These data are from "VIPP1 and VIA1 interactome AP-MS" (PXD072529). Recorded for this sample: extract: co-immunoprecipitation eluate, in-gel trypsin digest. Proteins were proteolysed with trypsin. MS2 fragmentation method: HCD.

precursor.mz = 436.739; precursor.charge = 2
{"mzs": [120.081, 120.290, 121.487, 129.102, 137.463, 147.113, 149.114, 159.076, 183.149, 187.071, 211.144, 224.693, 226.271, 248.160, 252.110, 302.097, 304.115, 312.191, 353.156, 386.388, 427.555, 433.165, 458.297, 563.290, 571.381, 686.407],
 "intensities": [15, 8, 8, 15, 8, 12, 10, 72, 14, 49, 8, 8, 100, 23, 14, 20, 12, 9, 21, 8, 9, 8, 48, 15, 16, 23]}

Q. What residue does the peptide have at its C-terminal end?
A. Lysine, written K.

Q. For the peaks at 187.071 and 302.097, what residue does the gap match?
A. The residue mass of aspartate (D) is 115.027, which matches the gap of 115.026.

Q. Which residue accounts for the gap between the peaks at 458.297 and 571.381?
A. The gap comes to 113.084. The residue that fits is leucine or isoleucine (L/I), residue mass 113.084.

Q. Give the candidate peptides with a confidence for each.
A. DADLPITK
Match confidence: high

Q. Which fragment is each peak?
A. 129.102 is y1-H2O, 147.113 is y1, 159.076 is a2, 183.149 is internal-LP-CO, 187.071 is b2, 211.144 is internal-LP, 248.160 is y2, 302.097 is b3, 312.191 is internal-PIT, 458.297 is y4, 571.381 is y5, 686.407 is y6

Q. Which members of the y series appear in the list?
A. y1, y2, y4, y5 and y6.